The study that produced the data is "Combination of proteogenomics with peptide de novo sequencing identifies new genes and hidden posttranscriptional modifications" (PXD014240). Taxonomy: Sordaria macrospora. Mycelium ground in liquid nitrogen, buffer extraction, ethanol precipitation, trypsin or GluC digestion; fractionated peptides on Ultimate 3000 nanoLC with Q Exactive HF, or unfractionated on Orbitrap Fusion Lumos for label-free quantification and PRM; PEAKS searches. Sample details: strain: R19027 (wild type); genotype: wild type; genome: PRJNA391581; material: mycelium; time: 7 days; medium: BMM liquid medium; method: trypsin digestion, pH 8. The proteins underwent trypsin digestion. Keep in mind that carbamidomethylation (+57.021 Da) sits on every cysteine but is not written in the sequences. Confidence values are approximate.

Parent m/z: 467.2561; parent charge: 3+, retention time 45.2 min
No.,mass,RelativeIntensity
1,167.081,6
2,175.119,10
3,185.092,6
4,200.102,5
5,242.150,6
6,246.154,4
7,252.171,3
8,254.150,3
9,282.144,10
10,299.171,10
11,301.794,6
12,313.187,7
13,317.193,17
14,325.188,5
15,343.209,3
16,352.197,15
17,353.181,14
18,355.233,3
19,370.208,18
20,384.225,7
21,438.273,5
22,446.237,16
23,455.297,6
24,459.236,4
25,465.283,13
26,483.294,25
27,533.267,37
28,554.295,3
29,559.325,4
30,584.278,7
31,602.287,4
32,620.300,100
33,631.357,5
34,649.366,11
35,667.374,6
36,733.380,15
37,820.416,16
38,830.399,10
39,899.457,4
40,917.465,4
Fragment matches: 175.119 y1 +R | 246.154 y2 +A | 317.193 y3 +A | 446.237 y4 +E | 533.267 y5 +S | 620.300 y6 +S | 733.380 y7 +I | 820.416 y8 +S | 917.465 y9 +P | 459.236 y9²⁺ | 200.102 b2 +QA | 299.171 b3 +V | 370.208 b4 +A | 483.294 b5 +I | 667.374 b7 +PS | 602.287 y6-H2O | 899.457 y9-H2O | 282.144 b3-NH3 | 352.197 b4-H2O | 353.181 b4-NH3 | 465.283 b5-H2O | 649.366 b7-H2O | 455.297 a5 | 167.081 PS-H2O internal | 185.092 PS internal | 242.150 AVA internal | 355.233 AVAI internal
Rank 1: QAVAIPSISSEAAR
Certainty: very high
Competing matches: none
Chemical formula: C59H102N18O21
Calculated monoisotopic mass: 1398.7467 Da
Mass error: -0.2 ppm
Matched intensity: 85%
Protein's organism: Sordaria macrospora
Precursor neutral mass: 1398.746 Da